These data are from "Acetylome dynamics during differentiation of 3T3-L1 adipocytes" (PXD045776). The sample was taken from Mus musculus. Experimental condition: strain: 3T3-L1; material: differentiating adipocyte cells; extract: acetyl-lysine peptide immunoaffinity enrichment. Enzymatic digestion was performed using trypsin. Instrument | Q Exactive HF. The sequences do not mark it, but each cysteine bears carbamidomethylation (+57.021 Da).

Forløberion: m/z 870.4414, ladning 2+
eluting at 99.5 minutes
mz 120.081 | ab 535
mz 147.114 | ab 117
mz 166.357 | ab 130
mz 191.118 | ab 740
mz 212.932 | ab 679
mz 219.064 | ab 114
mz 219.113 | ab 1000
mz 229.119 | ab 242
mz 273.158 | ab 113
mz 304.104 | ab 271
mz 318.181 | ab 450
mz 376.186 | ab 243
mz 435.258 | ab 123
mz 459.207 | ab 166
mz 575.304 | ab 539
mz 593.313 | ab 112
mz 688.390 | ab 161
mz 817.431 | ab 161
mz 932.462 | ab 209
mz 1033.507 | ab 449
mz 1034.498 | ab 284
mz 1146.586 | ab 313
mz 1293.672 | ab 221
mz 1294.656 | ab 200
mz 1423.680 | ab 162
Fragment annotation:
147.114,y1+ +K
575.304,y4+ +K(ac)EE
688.390,y5+ +I
817.431,y6+ +E
932.462,y7+ +D
1033.507,y8+ +T
1146.586,y9+ +L
1293.672,y10+ +F
219.113,b2+ +AF
318.181,b3+ +V
1034.498,b9-H2O+
191.118,a2+
229.119,internal-VE
376.186,internal-FVE
459.207,internal-LTDE
120.081,immonium F
Rank 1: AFVEFLTDEIK(ac)EEK
Probability correct: 98%
Mods: acetylation on K11; Chemical formula: C80H122N16O27; Calculated monoisotopic mass: 1738.8665 Da; Precursor mass error: +1.0 ppm; Intensity explained: 75%; Bond coverage: 10 of 13; Precursor neutral mass: 1738.868 Da; Residues the ladder does not order: A1-F2, K11-E13